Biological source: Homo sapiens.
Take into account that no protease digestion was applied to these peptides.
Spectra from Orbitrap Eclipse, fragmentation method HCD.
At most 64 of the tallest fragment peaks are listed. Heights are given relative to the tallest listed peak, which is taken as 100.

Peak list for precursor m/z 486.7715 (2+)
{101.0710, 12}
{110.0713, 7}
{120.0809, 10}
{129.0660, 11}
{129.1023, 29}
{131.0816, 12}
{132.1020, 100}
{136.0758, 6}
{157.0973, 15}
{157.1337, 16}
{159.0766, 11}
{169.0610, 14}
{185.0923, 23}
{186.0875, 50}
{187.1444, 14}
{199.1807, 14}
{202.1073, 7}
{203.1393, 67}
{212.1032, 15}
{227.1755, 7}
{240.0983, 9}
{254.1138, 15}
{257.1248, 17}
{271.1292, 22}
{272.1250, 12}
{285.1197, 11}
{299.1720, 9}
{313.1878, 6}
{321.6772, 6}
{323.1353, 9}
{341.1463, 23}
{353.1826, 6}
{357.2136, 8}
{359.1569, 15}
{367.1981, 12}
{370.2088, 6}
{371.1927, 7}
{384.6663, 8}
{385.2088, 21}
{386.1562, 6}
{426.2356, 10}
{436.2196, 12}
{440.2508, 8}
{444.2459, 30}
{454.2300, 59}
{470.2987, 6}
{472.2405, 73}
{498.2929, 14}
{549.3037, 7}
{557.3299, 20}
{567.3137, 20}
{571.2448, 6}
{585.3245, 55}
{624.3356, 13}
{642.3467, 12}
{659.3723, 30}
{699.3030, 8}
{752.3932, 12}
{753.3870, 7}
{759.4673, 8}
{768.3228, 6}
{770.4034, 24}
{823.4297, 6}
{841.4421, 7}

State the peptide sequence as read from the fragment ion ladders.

Precursor m/z 486.7715 at 2+ works out to 971.528 Da neutral mass.

b fragments, read from the N-terminus, starting with one proton (1.007):
b2 185.0923: +184.0850 = possibly P + S (order not shown)
b3 272.1250: +87.0327 = S
b4 359.1569: +87.0319 = S
b5 472.2405: +113.0836 = L/I
b6 585.3245: +113.0840 = L/I
b7 642.3467: +57.0222 = G
b8 770.4034: +128.0567 = Q
b9 841.4421: +71.0387 = A
Last b ion to whole peptide (MH+, less water): 113.08 = L/I

What the steps support is [gap 184.0850]SSLLGQAL; they leave the rest open. Read L as L or I.

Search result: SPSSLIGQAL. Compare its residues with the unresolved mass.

Gap 184.0850 -> SP (184.085)
Its calculated mass is 971.529 Da, and the precursor gives 971.528.

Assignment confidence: very strong
What each peak is:
101.0710	imm. Q
132.1020	y1
157.0973	a2
185.0923	b2
186.0875	GQ internal
199.1807	LI-CO internal
203.1393	y2
227.1755	LI internal
254.1138	b3-H2O
257.1248	GQA internal
272.1250	b3
299.1720	IGQ internal
313.1878	y3-H2O
341.1463	b4-H2O
359.1569	b4
370.2088	y4-H2O
371.1927	y4-NH3
385.2088	PSSL internal
444.2459	a5
454.2300	b5-H2O
472.2405	b5
498.2929	PSSLI internal
557.3299	a6
567.3137	b6-H2O
585.3245	b6
624.3356	b7-H2O
642.3467	b7
752.3932	b8-H2O
770.4034	b8
823.4297	b9-H2O
841.4421	b9